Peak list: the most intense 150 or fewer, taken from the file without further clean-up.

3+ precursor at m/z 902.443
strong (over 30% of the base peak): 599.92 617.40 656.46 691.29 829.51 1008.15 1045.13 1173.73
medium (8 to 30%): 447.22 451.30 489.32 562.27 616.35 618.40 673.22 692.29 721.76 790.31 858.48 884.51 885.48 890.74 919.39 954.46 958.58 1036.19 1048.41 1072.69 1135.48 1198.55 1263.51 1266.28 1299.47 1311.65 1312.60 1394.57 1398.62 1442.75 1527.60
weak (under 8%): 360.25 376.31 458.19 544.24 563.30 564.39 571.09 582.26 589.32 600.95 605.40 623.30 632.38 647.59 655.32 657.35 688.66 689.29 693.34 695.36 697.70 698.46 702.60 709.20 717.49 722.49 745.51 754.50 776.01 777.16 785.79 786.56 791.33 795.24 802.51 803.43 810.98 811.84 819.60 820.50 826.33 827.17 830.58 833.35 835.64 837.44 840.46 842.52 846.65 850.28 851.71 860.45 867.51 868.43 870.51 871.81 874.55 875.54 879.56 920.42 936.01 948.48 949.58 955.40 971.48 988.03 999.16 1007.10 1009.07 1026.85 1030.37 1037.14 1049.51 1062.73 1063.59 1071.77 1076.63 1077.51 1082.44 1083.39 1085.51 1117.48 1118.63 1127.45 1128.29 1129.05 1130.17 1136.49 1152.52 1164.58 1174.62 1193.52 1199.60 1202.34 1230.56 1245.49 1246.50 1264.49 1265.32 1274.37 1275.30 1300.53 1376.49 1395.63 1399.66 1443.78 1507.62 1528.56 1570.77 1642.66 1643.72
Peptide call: (tmtpro)-ALQPPC(cam)NLLMQSEEVEDSGGAR (prob. 99%)
Calculated monoisotopic mass: 2704.3121 Da
Intensity explained: 62%
Bond coverage: 17 of 21
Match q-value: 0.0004
Measured neutral mass: 2704.307 Da
Order not fixed by the main ion series: P4-C6, G19-A21
Peak identities:
617.40	b_3
599.92	b_8++
656.46	b_9++
691.29	y_7
1045.13	y_19++
1008.15	b_15++
829.51	b_12++
1173.73	b_18++
562.27	y_6
1135.48	y_11
919.39	y_9
1048.41	y_10
958.58	b_14++
790.31	y_8
1311.65	b_9
618.40	b_3 M+1
1266.28	b_21++
1072.69	b_16++
1263.51	y_12
1312.60	b_9 M+1
1394.57	y_13
954.46	b_6-NH3
1442.75	b_10
447.22	y_5
692.29	y_7 M+1
673.22	y_7-H2O
1198.55	b_8
489.32	b_2
1036.19	y_19-H2O++
360.25	y_4
563.30	y_6 M+1
955.40	b_6-NH3 M+1
791.33	y_8 M+1
1136.49	y_11 M+1
1049.51	y_10 M+1
1570.77	b_11
1395.63	y_13 M+1
920.42	y_9 M+1
1199.60	b_8 M+1
1264.49	y_12 M+1
1507.62	y_14
544.24	y_6-H2O
971.48	b_6
376.31	b_1
1443.78	b_10 M+1
1030.37	y_10-H2O
1085.51	b_7

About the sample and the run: The sample derives from Homo sapiens. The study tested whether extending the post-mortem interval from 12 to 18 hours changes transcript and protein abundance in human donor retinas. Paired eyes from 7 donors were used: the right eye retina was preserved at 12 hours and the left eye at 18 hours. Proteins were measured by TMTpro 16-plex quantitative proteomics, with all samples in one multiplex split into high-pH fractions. Recorded for this sample: material: retina (macular punch inferior to fovea); mixed in multiplex: post-mortem interval 12 h and 18 h, 7 donors; fraction: high pH fraction 22% acetonitrile. For digestion, trypsin was used. Peptides were fragmented with CID and the spectra were recorded on Orbitrap Eclipse. Expect fragment mass errors of up to 0.5 m/z.